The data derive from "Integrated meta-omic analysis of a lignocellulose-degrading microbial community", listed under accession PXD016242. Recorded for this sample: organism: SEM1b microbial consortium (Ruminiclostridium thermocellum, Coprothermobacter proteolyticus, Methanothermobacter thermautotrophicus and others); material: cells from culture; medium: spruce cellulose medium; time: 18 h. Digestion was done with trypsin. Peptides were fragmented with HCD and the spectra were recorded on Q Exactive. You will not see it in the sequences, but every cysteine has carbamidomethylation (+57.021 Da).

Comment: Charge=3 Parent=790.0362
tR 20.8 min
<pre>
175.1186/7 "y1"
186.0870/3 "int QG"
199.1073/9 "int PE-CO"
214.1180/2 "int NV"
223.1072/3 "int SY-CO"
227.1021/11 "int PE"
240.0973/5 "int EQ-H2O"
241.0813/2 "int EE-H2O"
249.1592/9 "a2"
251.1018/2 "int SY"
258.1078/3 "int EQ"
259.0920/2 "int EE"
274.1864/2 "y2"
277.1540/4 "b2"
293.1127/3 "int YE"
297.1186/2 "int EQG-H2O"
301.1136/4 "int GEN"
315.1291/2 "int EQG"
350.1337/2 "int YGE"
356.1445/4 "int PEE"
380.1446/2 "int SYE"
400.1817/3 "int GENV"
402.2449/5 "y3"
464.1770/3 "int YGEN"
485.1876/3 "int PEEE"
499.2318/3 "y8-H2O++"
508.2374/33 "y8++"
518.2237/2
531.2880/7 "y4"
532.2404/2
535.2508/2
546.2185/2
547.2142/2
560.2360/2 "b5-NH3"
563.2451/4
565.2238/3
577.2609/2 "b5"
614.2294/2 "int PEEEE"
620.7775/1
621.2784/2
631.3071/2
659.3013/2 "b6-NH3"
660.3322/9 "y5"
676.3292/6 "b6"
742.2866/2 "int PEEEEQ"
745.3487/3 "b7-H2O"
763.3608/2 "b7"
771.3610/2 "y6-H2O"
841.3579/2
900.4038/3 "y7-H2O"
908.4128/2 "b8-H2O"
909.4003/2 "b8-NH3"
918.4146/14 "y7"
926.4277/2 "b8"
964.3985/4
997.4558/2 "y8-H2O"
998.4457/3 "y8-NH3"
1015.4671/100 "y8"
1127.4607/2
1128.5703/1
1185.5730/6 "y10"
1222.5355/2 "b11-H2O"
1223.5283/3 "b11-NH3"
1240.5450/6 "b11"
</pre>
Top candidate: IYGENVSYEQGLPEEEEQVR, probability 99%
Elemental formula: C102H154N26O39
Monoisotopic mass: 2367.0866 Da
Intensity explained: 91%
Cleavages seen: 14 of 19
Protein: RNA polymerase sigma factor (COPRO5265_0694, B5Y8E5)
Residues the ladder does not order: I1-Y2, G3-N5, E9-Q10